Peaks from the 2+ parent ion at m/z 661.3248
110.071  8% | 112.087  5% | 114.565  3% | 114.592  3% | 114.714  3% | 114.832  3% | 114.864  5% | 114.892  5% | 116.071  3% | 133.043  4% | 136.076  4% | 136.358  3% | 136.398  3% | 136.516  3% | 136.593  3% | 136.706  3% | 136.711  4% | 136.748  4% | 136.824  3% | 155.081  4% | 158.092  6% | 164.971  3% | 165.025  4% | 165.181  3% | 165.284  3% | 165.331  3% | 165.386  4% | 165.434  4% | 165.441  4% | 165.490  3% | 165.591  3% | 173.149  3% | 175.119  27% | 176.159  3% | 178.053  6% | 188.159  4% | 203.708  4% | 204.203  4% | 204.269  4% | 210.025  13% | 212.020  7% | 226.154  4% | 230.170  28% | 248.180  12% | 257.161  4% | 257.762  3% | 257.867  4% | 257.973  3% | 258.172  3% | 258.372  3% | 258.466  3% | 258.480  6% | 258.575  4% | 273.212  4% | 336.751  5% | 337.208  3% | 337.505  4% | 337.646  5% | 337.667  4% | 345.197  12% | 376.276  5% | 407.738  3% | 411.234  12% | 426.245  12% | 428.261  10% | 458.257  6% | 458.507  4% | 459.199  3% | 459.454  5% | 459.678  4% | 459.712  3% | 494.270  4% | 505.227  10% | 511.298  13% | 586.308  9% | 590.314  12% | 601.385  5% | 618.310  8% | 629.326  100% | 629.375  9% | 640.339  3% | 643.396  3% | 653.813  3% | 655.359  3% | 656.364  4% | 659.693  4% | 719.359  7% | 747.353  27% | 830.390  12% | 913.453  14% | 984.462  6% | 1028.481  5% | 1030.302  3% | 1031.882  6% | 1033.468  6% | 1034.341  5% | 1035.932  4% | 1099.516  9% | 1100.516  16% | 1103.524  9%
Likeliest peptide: [TMT6plex]-DC[Carbamidomethyl]IEM[Oxidation]PGVR, firm
Elemental formula: C51[13C]4H93N14[15N]O18S2 | Theoretical neutral mass: 1320.6369 Da | Precursor mass error: -1.4 ppm | Explained intensity: 46% | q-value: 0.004 | Protein's organism: Mus musculus | Precursor neutral mass: 1320.635 Da | Stretches of unproven order: P6-V8
Peaks accounted for: {"R-NH3 immonium": 112.09, "C(cam) immonium": 133.04, "y1-NH3+": 158.09, "y1+": 175.12, "intact tag": 230.17, "y2-NH3+": 257.16, "b1+": 345.20, "y4-NH3+": 411.23, "y4+": 428.26, "b2+": 505.23, "y5-CH4SO+": 511.30, "a3+": 590.31, "b3+": 618.31, "p-CH4SO++": 629.33, "y6-CH4SO+": 640.34, "a4+": 719.36, "b4+": 747.35, "b5-CH4SO+": 830.39, "y8-CH4SO+": 913.45, "b7-CH4SO+": 984.46}

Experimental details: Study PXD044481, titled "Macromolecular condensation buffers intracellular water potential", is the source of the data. The sample analysed here came from Mus musculus. Recorded for this sample: material: primary lung fibroblasts; tmt channels: control, hypoosmotic, hyperosmotic, low temperature, high temperature (duplicates) mixed in one run. Proteins were cut into peptides with trypsin. Mass spectrometer Q Exactive, fragmentation HCD.